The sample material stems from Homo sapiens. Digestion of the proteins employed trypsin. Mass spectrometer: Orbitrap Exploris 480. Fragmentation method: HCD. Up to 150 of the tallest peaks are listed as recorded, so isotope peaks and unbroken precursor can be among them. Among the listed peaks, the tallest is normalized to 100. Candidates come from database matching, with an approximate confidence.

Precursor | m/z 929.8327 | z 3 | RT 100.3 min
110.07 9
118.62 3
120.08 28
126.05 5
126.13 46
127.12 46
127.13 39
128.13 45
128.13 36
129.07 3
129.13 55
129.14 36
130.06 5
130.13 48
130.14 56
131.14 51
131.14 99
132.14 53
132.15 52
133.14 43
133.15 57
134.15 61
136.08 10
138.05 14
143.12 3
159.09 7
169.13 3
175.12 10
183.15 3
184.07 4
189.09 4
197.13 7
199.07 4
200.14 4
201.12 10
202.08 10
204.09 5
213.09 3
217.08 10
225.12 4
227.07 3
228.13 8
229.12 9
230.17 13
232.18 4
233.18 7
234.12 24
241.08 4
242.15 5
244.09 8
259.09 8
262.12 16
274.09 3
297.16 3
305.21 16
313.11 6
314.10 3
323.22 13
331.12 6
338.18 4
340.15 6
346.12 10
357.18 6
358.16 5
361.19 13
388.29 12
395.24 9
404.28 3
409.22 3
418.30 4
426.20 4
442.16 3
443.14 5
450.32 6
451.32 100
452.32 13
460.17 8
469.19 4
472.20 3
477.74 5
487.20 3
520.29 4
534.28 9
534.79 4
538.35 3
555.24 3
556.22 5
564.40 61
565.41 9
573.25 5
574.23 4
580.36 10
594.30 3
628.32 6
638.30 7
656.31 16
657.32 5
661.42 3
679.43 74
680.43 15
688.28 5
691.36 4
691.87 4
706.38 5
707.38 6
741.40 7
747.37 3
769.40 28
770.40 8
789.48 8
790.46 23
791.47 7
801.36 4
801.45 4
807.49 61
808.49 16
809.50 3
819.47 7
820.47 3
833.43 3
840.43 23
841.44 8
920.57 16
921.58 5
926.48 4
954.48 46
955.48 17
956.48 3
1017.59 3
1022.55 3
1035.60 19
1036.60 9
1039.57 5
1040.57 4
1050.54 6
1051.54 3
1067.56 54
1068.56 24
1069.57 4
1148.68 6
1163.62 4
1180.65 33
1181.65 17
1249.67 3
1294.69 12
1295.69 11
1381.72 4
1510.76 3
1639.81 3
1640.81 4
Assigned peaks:
451.32: y(1) +K(+304.21)
564.40: y(2) +L
679.43: y(3) +D
807.49: y(4) +Q
920.57: y(5) +I
1035.60: y(6) +D
1148.68: y(7) +L
262.12: b(2) +NF
361.19: b(3) +V
656.31: b(6) +ASH
769.40: b(7) +I
840.43: b(8) +A
954.48: b(9) +N
477.74: b(9)++
1067.56: b(10) +I
534.28: b(10)++
1180.65: b(11) +L
1294.69: b(12) +N
1381.72: b(13) +S
691.36: b(13)++
1510.76: b(14) +E
1639.81: b(15) +E
661.42: y(3)-H2O
789.48: y(4)-H2O
790.46: y(4)-NH3
395.24: y(4)-H2O++
1017.59: y(6)-H2O
638.30: b(6)-H2O
1050.54: b(10)-NH3
1163.62: b(11)-NH3
747.37: b(14)-NH3++
234.12: a(2)
628.32: a(6)
741.40: a(7)
926.48: a(9)
1039.57: a(10)
184.07: internal NS-H2O
189.09: internal SE-CO
199.07: internal SE-H2O
200.14: internal NI-CO
201.12: internal LD-CO
202.08: internal NS
217.08: internal SE
228.13: internal NI
229.12: internal LD
241.08: internal EE-H2O
242.15: internal IQ
244.09: internal QD
259.09: internal EE
313.11: internal NSE-H2O
331.12: internal NSE
338.18: internal SHI
340.15: internal ELD-H2O
346.12: internal SEE
357.18: internal DIQ
358.16: internal ELD
409.22: internal ASHI
460.17: internal NSEE
472.20: internal DIQD
487.20: internal EELD
110.07: Imm-H
120.08: Imm-F
305.21: whole tag
126.13: reporter ion
127.12: reporter ion
127.13: reporter ion
128.13: reporter ion
128.13: reporter ion
129.13: reporter ion
129.14: reporter ion
130.13: reporter ion
130.14: reporter ion
131.14: reporter ion
131.14: reporter ion
132.14: reporter ion
132.15: reporter ion
133.14: reporter ion
133.15: reporter ion
134.15: reporter ion
452.32: y(1) isotope
534.79: b(10)++ isotope
565.41: y(2) isotope
657.32: b(6) isotope
680.43: y(3) isotope
691.87: b(13)++ isotope
770.40: b(7) isotope
791.47: y(4)-NH3 isotope
808.49: y(4) isotope
809.50: y(4) 2nd isotope
841.44: b(8) isotope
921.58: y(5) isotope
955.48: b(9) isotope
956.48: b(9) 2nd isotope
1036.60: y(6) isotope
1040.57: a(10) isotope
1051.54: b(10)-NH3 isotope
1068.56: b(10) isotope
1069.57: b(10) 2nd isotope
1181.65: b(11) isotope
1295.69: b(12) isotope
1640.81: b(15) isotope
Leading candidate: NFVASHIANILNSEELDIQDLK(+304.21) (near certain)
PTMs: a TMTpro tag on K22
Formula: C117[13C]7H200N30[15N]2O40
Precursor error: -0.4 ppm
Intensity explained: 88%
Backbone bonds with an ion: 18 of 21
Protein match: Apolipoprotein B-100 (APOB, P04114)
Location: 591-612
Species: Homo sapiens
Neutral mass: 2786.476 Da
Order not fixed by the main ion series: N1-F2, A4-H6